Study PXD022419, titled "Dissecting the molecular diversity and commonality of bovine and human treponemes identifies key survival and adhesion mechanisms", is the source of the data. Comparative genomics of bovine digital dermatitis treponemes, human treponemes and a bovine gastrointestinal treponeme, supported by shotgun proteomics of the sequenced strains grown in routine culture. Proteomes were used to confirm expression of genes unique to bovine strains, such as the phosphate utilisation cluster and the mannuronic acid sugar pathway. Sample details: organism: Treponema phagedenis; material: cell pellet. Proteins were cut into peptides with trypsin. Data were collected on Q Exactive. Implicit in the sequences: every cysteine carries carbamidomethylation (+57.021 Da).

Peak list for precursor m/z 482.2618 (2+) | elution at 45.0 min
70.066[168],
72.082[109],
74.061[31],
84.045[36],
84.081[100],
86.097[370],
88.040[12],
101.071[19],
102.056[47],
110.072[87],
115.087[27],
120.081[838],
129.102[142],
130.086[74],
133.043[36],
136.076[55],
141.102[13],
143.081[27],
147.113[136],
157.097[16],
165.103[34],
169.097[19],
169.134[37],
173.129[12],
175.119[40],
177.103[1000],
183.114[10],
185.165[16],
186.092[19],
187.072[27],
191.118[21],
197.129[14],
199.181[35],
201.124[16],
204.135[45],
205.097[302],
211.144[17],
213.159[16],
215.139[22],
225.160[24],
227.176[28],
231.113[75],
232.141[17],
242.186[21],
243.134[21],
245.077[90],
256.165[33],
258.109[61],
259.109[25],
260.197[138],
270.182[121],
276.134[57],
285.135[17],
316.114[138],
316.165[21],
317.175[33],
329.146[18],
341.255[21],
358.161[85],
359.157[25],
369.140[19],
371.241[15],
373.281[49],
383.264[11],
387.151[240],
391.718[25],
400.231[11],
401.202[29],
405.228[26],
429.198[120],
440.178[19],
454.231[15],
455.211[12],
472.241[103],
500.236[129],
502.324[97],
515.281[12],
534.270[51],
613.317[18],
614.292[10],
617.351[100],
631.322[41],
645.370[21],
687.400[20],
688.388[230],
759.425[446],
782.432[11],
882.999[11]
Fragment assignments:
147.113  y1 +K
260.197  y2 +I
373.281  y3 +I
502.324  y4 +E
617.351  y5 +D
688.388  y6 +A
759.425  y7 +A
205.097  b2 +GF
276.134  b3 +A
129.102  y1-H2O
130.086  y1-NH3
242.186  y2-H2O
177.103  a2
115.087  internal-AA-CO
143.081  internal-AA
187.072  internal-AD
199.181  internal-II-CO
215.139  internal-EI-CO
227.176  internal-II
243.134  internal-EI
245.077  internal-DE
258.109  internal-AAD
316.114  internal-ADE
358.161  internal-DEI
387.151  internal-AADE
429.198  internal-ADEI
84.045  imm E-H2O
84.081  imm K-NH3
86.097  imm L/I
88.040  imm D
102.056  imm E
120.081  imm F
Candidates, best first:
  GFAADEIIK | high
Mods: none; Calculated monoisotopic mass: 962.5073 Da; Precursor mass error: +1.8 ppm; Matched intensity: 73%; Bond coverage: 7 of 8